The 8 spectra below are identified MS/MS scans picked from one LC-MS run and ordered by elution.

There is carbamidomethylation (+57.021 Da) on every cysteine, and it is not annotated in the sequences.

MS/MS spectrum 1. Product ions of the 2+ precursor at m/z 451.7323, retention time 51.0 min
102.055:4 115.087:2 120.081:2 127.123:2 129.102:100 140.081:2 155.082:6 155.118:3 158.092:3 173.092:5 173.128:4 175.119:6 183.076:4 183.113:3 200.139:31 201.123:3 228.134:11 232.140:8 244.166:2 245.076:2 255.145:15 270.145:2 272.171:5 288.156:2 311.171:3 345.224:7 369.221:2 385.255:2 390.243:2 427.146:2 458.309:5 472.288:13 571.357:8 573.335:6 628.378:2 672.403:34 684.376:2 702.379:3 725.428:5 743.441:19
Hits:
- EAEDLLGR (0.99)
PTMs: none
Cleavages seen: 6 of 7
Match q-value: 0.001
Protein match: Uncharacterized protein (D9Q98_010144, A0A9D4YWD8)
Order taken from the database: E1-A2
Assigned peaks:
* 102.055 = a1
* 158.092 = y1-17
* 173.092 = a2
* 175.119 = y1
* 183.076 = b2-18
* 232.140 = y2
* 345.224 = y3
* 427.146 = b4-18
* 458.309 = y4
* 573.335 = y5
* 702.379 = y6

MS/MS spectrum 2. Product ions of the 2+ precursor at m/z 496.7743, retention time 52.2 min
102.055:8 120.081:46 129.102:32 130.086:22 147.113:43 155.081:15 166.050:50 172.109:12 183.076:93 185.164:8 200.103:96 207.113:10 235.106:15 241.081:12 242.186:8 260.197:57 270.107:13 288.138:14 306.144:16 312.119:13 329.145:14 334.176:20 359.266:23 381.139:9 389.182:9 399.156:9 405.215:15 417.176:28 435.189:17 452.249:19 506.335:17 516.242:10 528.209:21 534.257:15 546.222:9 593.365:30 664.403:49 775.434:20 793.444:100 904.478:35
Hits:
- AQEASFVLK (0.99)
PTMs: none
Cleavages seen: 7 of 8
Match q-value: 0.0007
Protein match: PSI-G (D9Q98_001880, A0A9D4TVG8)
Order taken from the database: A1-Q2
Assigned peaks:
* 102.055 = E immonium
* 120.081 = F immonium
* 129.102 = y1-18
* 130.086 = y1-17
* 147.113 = y1
* 172.109 = a2
* 183.076 = b2-17
* 200.103 = b2
* 207.113 = int(SF-28)
* 235.106 = int(SF)
* 242.186 = y2-18
* 260.197 = y2
* 306.144 = int(ASF)
* 312.119 = b3-17
* 329.145 = b3
* 334.176 = int(SFV)
* 359.266 = y3
* 405.215 = int(ASFV)
* 435.189 = int(EASF)
* 452.249 = y8-18^2+
* 506.335 = y4
* 593.365 = y5
* 664.403 = y6
* 775.434 = y7-18
* 793.444 = y7
* 904.478 = y8-17

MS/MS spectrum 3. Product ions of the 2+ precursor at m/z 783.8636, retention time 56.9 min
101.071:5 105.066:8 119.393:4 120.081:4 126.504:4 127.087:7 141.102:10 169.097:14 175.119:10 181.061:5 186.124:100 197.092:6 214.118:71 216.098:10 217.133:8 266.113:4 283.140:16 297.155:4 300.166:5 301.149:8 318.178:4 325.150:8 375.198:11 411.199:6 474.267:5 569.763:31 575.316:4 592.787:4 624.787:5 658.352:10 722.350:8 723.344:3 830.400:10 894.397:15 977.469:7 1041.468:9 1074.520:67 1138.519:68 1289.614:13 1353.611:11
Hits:
- NVSQPFGDM[Oxidation]TVAER (0.99)
PTMs: oxidation on M9
Cleavages seen: 10 of 13
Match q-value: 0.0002
Protein match: Uncharacterized protein (D9Q98_005113, A0A9D4TNN9)
Order taken from the database: N1-V2, G7-D8, A12-E13
Assigned peaks:
* 101.071 = Q immonium
* 120.081 = F immonium
* 175.119 = y1
* 186.124 = a2
* 197.092 = b2-17
* 214.118 = b2
* 216.098 = int(SQ)
* 283.140 = b3-18
* 301.149 = b3
* 375.198 = y3
* 411.199 = b4-18
* 474.267 = y4
* 569.763 = y10^2+
* 575.316 = y5
* 624.787 = y11-18^2+
* 658.352 = y6-64
* 722.350 = y6
* 830.400 = y8-64
* 894.397 = y8
* 977.469 = y9-64
* 1041.468 = y9
* 1074.520 = y10-64
* 1138.519 = y10
* 1289.614 = y12-64
* 1353.611 = y12

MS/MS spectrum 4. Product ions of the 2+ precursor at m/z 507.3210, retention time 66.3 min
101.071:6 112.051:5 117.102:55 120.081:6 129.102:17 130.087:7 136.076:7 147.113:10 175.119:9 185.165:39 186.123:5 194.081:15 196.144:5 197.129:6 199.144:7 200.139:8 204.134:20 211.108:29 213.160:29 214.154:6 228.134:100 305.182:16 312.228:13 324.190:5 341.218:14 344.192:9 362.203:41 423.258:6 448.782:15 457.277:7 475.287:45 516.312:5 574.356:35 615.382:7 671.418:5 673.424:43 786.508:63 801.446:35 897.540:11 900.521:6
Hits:
- VQIVVLGTGK (0.99)
PTMs: none
Cleavages seen: 8 of 9
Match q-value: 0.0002
Protein match: Starch synthase, chloroplastic/amyloplastic (D9Q98_001920, A0A9D4TWM7)
Order taken from the database: V1-Q2
Assigned peaks:
* 101.071 = Q immonium
* 129.102 = y1-18
* 130.087 = y1-17
* 147.113 = y1
* 185.165 = int(IV-28)
* 186.123 = y2-18
* 199.144 = int(VV)
* 200.139 = a2
* 204.134 = y2
* 211.108 = b2-17
* 213.160 = int(IV)
* 228.134 = b2
* 305.182 = y3
* 312.228 = int(IVV)
* 324.190 = b3-17
* 341.218 = b3
* 344.192 = y4-18
* 362.203 = y4
* 423.258 = b4-17
* 448.782 = y9-18^2+
* 457.277 = y5-18
* 475.287 = y5
* 574.356 = y6
* 673.424 = y7
* 786.508 = y8
* 897.540 = y9-17

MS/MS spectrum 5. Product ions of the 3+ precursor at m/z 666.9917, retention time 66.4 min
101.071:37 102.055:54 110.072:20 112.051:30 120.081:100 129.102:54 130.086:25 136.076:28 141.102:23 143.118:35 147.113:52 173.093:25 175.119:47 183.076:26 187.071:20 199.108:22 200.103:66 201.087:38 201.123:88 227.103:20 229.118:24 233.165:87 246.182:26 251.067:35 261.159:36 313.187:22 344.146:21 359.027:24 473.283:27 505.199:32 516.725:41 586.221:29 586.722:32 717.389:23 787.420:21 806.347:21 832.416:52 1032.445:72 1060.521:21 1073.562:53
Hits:
- AQIVNGLAEAPENETEEGK (0.90)
PTMs: none
Cleavages seen: 5 of 18
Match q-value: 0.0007
Protein match: Nucleosome assembly protein (D9Q98_007763, A0A9D4YTH1)
Order taken from the database: A1-Q2, V4-A10, P11-E12, N13-G18
Assigned peaks:
* 101.071 = Q immonium
* 102.055 = E immonium
* 129.102 = y1-18
* 130.086 = y1-17
* 147.113 = y1
* 183.076 = b2-17
* 200.103 = b2
* 313.187 = b3
* 516.725 = y9^2+
* 806.347 = y7
* 1032.445 = y9

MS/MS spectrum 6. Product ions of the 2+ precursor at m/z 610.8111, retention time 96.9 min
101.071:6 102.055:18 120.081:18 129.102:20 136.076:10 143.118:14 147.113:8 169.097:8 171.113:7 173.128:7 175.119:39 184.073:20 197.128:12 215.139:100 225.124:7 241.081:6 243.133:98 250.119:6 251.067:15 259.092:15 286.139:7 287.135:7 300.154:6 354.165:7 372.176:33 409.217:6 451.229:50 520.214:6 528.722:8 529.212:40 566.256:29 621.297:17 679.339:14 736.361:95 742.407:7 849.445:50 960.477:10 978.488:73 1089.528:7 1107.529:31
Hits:
- IEELGLDFER (0.99)
PTMs: none
Cleavages seen: 8 of 9
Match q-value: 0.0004
Protein match: Ferredoxin--nitrite reductase, chloroplastic (D9Q98_009256, A0A9D4TP38)
Order taken from the database: F8-E9
Assigned peaks:
* 102.055 = E immonium
* 120.081 = F immonium
* 143.118 = int(LG-28)
* 171.113 = int(LG)
* 175.119 = y1
* 215.139 = a2
* 225.124 = b2-18
* 241.081 = int(EE-18)
* 243.133 = b2
* 259.092 = int(EE)
* 286.139 = int(GLD)
* 287.135 = y2-17
* 300.154 = int(ELG)
* 354.165 = b3-18
* 372.176 = b3
* 451.229 = y3
* 566.256 = y4
* 679.339 = y5
* 736.361 = y6
* 849.445 = y7
* 960.477 = y8-18
* 978.488 = y8
* 1089.528 = y9-18
* 1107.529 = y9

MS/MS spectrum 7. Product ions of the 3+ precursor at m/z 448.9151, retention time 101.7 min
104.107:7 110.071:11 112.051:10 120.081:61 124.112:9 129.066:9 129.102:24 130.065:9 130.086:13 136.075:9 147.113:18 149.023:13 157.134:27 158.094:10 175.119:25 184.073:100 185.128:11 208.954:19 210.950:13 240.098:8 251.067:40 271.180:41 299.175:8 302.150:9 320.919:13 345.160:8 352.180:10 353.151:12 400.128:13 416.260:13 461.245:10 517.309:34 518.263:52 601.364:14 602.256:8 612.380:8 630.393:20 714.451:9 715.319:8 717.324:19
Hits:
- EQCLALLTQLR (0.99)
PTMs: only the fixed ones
Cleavages seen: 5 of 10
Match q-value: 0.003
Order taken from the database: E1-A5, Q9-L10
Assigned peaks:
* 158.094 = y1-17
* 175.119 = y1
* 240.098 = b2-18
* 271.180 = y2-17
* 345.160 = int(CLA)
* 400.128 = b3-18
* 416.260 = y3
* 517.309 = y4
* 602.256 = b5
* 612.380 = y5-18
* 630.393 = y5

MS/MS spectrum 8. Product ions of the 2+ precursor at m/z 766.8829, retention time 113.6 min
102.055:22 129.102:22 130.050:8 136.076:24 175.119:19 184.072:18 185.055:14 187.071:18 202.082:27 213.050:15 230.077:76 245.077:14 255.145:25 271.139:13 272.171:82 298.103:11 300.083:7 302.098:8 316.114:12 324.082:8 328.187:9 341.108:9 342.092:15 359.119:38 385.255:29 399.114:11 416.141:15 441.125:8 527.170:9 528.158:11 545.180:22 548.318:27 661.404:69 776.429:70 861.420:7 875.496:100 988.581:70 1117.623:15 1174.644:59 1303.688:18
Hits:
- NDEGEIVDLYIPR (0.99)
PTMs: none
Cleavages seen: 11 of 12
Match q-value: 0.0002
Protein match: 40S ribosomal protein S21 (D9Q98_010097, A0A9D4TMP8)
Order taken from the database: N1-D2
Assigned peaks:
* 102.055 = E immonium
* 136.076 = Y immonium
* 175.119 = y1
* 187.071 = int(EG)
* 202.082 = a2
* 213.050 = b2-17
* 230.077 = b2
* 245.077 = int(DE)
* 255.145 = y2-17
* 272.171 = y2
* 298.103 = int(EGE-18)
* 302.098 = int(DEG)
* 316.114 = int(EGE)
* 328.187 = int(IVD)
* 341.108 = b3-18
* 342.092 = b3-17
* 359.119 = b3
* 385.255 = y3
* 399.114 = b4-17
* 416.141 = b4
* 527.170 = b5-18
* 528.158 = b5-17
* 545.180 = b5
* 548.318 = y4
* 661.404 = y5
* 776.429 = y6
* 875.496 = y7
* 988.581 = y8
* 1117.623 = y9
* 1174.644 = y10
* 1303.688 = y11

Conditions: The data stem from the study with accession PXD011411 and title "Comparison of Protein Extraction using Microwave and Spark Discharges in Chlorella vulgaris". The sample was prepared from Chlorella vulgaris. Experimental condition: material: whole cells; treatment: spark discharge; extract: pellet; time: directly processed. The protease here was trypsin. Fragmentation: HCD; instrument: Q Exactive.